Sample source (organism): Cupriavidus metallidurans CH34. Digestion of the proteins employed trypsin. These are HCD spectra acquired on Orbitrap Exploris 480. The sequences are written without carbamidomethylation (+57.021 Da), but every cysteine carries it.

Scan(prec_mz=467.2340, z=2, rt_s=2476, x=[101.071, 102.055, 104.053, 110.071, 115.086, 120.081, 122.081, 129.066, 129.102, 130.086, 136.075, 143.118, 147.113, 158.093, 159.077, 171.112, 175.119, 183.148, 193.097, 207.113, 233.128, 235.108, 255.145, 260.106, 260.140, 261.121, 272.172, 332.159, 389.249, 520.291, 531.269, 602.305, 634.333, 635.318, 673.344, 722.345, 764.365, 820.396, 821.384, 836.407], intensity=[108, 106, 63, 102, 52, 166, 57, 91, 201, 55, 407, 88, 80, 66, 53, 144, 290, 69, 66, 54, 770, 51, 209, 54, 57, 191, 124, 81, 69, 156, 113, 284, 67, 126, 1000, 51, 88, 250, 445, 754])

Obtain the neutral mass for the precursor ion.
Computed: 932.453 Da. Method: (m/z − 1.00728) × 2.

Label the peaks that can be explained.
101.071,immonium Q
104.053,immonium M
136.075,immonium Y
158.093,y1-NH3
175.119,y1
207.113,internal-YA-CO
233.128,a2
235.108,internal-YA
255.145,y2-NH3
260.106,internal-MQ
261.121,b2
272.172,y2
332.159,b3
531.269,y4
602.305,y5
673.344,y6
836.407,y7

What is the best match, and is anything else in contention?
PYAAMQPR
Match probability: 0.99

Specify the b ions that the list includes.
b2 and b3.